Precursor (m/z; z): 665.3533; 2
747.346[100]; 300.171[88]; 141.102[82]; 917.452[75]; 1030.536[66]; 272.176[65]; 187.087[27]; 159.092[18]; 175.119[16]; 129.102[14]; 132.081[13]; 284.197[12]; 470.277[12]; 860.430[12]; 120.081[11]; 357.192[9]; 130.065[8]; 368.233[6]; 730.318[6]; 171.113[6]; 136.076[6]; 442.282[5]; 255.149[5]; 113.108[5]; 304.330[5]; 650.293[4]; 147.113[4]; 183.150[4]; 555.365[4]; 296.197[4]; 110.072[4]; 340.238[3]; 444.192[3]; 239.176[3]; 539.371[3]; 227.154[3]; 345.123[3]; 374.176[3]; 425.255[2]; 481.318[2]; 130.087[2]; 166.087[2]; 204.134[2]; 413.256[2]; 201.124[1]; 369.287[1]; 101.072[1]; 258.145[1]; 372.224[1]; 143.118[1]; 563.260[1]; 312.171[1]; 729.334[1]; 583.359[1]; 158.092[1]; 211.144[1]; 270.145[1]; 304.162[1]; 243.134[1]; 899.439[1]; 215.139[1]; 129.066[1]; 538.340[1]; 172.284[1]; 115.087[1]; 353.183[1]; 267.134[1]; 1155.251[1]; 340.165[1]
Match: LWIGLPSC(cam)VER, probability 0.99
Theoretical neutral mass: 1328.6911 Da; Backbone bonds with an ion: 8 of 10; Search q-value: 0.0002; Measured neutral mass: 1328.692 Da; Residues whose order the peaks leave open: L1-W2, C8-V9
Fragment ions:
  143.118 internal-IG-CO
  158.092 y1-NH3+
  159.092 immonium W
  171.113 internal-IG
  175.119 y1+
  183.150 internal-LP-CO
  211.144 internal-LP
  272.176 a2+
  284.197 internal-IGL
  300.171 b2+
  304.162 y2+
  345.123 internal-PSC(cam)
  357.192 internal-WIG
  374.176 y6++
  413.256 b3+
  442.282 a4+
  444.192 internal-PSC(cam)V
  470.277 b4+
  555.365 a5+
  563.260 y4+
  583.359 b5+
  650.293 y5+
  729.334 y6-H2O+
  730.318 y6-NH3+
  747.346 y6+
  860.430 y7+
  899.439 y8-H2O+
  917.452 y8+
  1030.536 y9+

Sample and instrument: Digestion protease: trypsin. Measured on Q Exactive.